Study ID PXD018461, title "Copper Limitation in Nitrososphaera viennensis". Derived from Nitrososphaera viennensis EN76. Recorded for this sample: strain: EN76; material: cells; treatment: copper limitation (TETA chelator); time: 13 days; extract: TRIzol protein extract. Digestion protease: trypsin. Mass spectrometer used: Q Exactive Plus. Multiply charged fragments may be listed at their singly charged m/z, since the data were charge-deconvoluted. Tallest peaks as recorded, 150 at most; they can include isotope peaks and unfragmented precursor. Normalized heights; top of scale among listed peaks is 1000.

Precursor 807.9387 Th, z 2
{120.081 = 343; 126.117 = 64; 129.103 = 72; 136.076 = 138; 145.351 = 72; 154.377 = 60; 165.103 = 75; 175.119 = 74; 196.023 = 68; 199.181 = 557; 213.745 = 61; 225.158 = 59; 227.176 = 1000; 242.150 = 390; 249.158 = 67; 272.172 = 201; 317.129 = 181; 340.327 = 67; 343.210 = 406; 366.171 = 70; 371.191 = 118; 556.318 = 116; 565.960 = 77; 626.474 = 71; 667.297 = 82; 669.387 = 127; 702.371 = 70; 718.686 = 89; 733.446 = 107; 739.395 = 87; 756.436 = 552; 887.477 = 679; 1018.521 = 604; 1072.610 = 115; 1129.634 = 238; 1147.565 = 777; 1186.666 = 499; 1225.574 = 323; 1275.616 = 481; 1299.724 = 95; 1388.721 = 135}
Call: LLLQEMMSLNVAPR [99%]
Mods: none
Theoretical neutral mass: 1613.8633 Da
Mass error: -0.3 ppm
Share of listed intensity explained: 64%
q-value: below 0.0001
Protein: DNA-directed RNA polymerase subunit beta (rpoB, A0A060HG39)
Organism: Nitrososphaera viennensis
Neutral mass: 1613.863 Da
Order taken from the database: S8-L9, N10-V11
Fragment matches:
| m/z | ion |
|---|---|
| 175.119 | y1 |
| 272.172 | y2 |
| 343.210 | y3 |
| 556.318 | y5 |
| 756.436 | y7 |
| 887.477 | y8 |
| 1018.521 | y9 |
| 1147.565 | y10 |
| 1275.616 | y11 |
| 1388.721 | y12 |
| 227.176 | b2 |
| 199.181 | a2 |
| 242.150 | int. LQ |
| 371.191 | int. LQE |